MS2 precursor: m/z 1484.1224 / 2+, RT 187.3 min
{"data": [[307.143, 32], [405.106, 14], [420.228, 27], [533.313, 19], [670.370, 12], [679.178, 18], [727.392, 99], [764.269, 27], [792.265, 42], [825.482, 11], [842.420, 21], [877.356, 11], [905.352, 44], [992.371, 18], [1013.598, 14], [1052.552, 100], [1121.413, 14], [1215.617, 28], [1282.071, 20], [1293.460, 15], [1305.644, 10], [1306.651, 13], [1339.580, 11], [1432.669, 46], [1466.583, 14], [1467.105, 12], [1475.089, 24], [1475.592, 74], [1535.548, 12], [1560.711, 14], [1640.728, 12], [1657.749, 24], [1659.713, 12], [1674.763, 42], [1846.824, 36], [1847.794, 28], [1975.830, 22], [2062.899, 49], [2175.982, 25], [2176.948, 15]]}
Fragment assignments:
y(9)	1052.552
y(6)	727.392
precursor-17(2+)	1475.592
y(18)	2062.899
y(12)	1432.669
b(8)	905.352
b(7)	792.265
y(14)	1674.763
y(16)	1846.824
y(2)	307.143
y(10)	1215.617
y(3)	420.228
a(7)	764.269
y(19)	2175.982
y(14)-17	1657.749
precursor-18(2+)	1475.089
y(17)	1975.830
y(7)	842.420
y(23)(2+)	1282.071
y(4)	533.313
b(6)	679.178
b(9)	992.371
b(12)	1293.460
b(10)	1121.413
b(3)	405.106
y(13)	1560.711
y(5)	670.370
b(14)	1535.548
y(24)(2+)	1339.580
a(8)	877.356
Leading candidate: C(cam)EDC(cam)GGLLSEGDNQGC(cam)YPLDGHILC(cam)K, probability 99%
Modified residues: carbamidomethylation on C1, carbamidomethylation on C4, carbamidomethylation on C16 and carbamidomethylation on C25
Formula: C120H187N35O45S4
Precursor mass error: -0.0 ppm
Bond coverage: 18 of 25
From protein: Lipoma-preferred partner (LPP, Q93052)
Position in protein: 569-594
Stretches of unproven order: C1-E2, C4-G6, G11-D12, G15-C16, P18-L19, C25-K26

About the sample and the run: Origin (species): Homo sapiens. The sample: fraction: 02. Digest: trypsin. Peptides were fragmented with HCD.